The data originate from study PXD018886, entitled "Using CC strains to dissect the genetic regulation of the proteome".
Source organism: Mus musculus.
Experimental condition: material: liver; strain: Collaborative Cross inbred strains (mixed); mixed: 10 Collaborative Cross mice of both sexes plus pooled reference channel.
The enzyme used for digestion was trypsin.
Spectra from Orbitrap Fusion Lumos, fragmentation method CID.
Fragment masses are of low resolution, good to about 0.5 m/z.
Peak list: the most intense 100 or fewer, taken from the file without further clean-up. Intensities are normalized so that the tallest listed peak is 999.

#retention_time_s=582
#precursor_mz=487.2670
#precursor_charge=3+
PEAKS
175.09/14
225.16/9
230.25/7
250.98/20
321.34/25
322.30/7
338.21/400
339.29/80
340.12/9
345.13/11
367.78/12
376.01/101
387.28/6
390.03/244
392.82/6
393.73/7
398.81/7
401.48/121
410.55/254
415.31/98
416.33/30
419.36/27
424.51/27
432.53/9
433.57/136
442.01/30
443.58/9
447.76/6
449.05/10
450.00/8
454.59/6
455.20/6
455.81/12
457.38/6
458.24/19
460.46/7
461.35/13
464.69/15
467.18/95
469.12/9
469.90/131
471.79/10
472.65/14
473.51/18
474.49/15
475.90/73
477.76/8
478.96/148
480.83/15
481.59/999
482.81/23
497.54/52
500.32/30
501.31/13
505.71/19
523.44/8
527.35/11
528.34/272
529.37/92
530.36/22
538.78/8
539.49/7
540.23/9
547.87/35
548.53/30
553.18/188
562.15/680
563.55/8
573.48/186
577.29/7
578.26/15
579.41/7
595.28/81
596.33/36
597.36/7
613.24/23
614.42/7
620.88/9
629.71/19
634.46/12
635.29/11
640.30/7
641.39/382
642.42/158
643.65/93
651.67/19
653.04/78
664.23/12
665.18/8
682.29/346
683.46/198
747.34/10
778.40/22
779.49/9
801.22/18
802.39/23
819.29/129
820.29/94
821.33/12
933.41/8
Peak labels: 338.21 [y2 +YR], 467.18 [y3 +E], 595.28 [y4 +Q], 682.29 [y5 +S], 819.29 [y6 +H], 410.55 [y6^2], 415.31 [b2 +[+229.1629]-GQ], 528.34 [b3 +I], 641.39 [b4 +L], 778.40 [b5 +H], 390.03 [b5^2], 433.57 [b6^2 +S], 497.54 [b7^2 +Q], 562.15 [b8^2 +E], 802.39 [y6-17], 500.32 [a3], 481.59 [precursor-18^3], 416.33 [b2 M+1], 529.37 [b3 M+1], 596.33 [y4 M+1], 642.42 [b4 M+1], 683.46 [y5 M+1], 779.49 [b5 M+1]
Likeliest peptide: [+229.1629]-GQILHSQEYR - firm
Modified residues: a TMT 6/10/11-plex tag on the N-terminus | Precursor error: +0.7 ppm | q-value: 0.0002 | Protein: Dimethylaniline monooxygenase [N-oxide-forming] 4 (Fmo4, Q8VHG0) | Organism: Mus musculus | Order not fixed by the main ion series: G1-Q2, Y9-R10